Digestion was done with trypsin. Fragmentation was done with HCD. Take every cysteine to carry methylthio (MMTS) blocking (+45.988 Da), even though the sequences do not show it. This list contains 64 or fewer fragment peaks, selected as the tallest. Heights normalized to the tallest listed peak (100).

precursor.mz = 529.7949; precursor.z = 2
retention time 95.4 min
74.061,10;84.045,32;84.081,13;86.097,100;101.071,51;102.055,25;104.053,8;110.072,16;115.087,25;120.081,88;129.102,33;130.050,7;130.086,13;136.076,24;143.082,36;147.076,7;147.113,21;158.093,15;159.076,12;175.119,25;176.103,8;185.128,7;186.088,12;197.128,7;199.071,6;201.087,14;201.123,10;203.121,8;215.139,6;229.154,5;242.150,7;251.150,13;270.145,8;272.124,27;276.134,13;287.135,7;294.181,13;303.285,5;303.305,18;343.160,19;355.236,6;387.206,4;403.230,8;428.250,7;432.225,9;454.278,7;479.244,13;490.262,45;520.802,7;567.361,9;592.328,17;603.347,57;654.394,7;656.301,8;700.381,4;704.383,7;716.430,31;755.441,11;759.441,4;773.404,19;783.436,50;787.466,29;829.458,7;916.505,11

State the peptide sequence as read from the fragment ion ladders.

The precursor ion at m/z 529.7949 carries charge 2+, so its neutral mass is 1057.575 Da.

y ladder as read from the C-terminus, with water plus a proton (19.018) as the base:
y1 175.119: +156.101 = R
y3 403.230: +228.111 = tentatively D + L/I, or E + V, or M + P, order unknown
y4 490.262: +87.032 = S
y5 603.347: +113.085 = L/I
y6 716.430: +113.083 = L/I
y7 787.466: +71.036 = A
y8 916.505: +129.039 = E
Remaining mass between the last y ion and MH+: 142.08 = possibly A + A

b series, N-terminal residue first, counted from a proton (1.007):
b2 143.082: +142.075 = possibly A + A
b3 272.124: +129.042 = E
b4 343.160: +71.036 = A

From these steps alone: {142.075}EALLS{228.111}R. Read L as L or I.

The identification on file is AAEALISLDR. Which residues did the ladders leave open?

142.075: AA, 142.074 by calculation
228.111: LD, 228.111 by calculation
Peptide mass: 1057.577 Da (calculated).

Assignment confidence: 0.99
Peak annotations:
84.045 → immonium E-H2O
86.097 → immonium L/I
102.055 → immonium E
115.087 → a2
143.082 → b2
158.093 → y1-NH3
175.119 → y1
272.124 → b3
343.160 → b4
403.230 → y3
490.262 → y4
603.347 → y5
716.430 → y6
787.466 → y7
916.505 → y8